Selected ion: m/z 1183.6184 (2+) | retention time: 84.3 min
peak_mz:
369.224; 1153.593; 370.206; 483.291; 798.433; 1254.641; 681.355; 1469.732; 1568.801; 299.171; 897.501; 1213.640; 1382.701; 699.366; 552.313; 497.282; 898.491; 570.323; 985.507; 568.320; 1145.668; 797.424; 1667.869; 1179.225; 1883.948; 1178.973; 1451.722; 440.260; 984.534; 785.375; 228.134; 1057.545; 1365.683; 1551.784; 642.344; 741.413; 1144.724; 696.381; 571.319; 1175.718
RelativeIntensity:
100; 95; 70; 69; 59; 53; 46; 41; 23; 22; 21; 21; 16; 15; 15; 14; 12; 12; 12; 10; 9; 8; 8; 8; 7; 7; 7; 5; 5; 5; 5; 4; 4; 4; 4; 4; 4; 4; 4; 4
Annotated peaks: y3 +PPR 369.224; y4 +A 440.260; y5 +G 497.282; y6 +A 568.320; y7 +Q 696.381; y8 +T 797.424; y10 +ST 985.507; y12 +PA 1153.593; y13 +T 1254.641; y14 +Q 1382.701; y15 +S 1469.732; y16 +V 1568.801; y17 +V 1667.869; y19 +SE 1883.948; b2 +[Carbamyl]-LA 228.134; b3 +A 299.171; b4 +A 370.206; b5 +I 483.291; b6 +S 570.323; b7 +E 699.366; b8 +V 798.433; b9 +V 897.501; b10 +S 984.534; b12 +QT 1213.640; y14-NH3 1365.683; b6-H2O 552.313; b7-H2O 681.355; b15-NH3 1451.722; b16-H2O 1551.784
Interpretation: [Carbamyl]-LAAAISEVVSQTPASTTQAGAPPR (near certain, 99%)
Formula: C100H168N30O36
Calculated mass: 2365.2238 Da
Precursor error: -0.6 ppm
Matched intensity: 92%
From protein: Calpastatin (CAST, P20810)
Protein's organism: Homo sapiens
Precursor neutral mass: 2365.222 Da
Residues whose order the peaks leave open: L1-A2, P13-A14, S15-T16, P22-R24

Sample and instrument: The analysed material came from Homo sapiens. Recorded for this sample: strain: BT-474; material: cultured breast cancer cells; extract: full proteome, hydrophilic strong anion exchange fractionation; fraction: 3. Enzyme used for proteolysis: trypsin. Precursor fragmentation: HCD.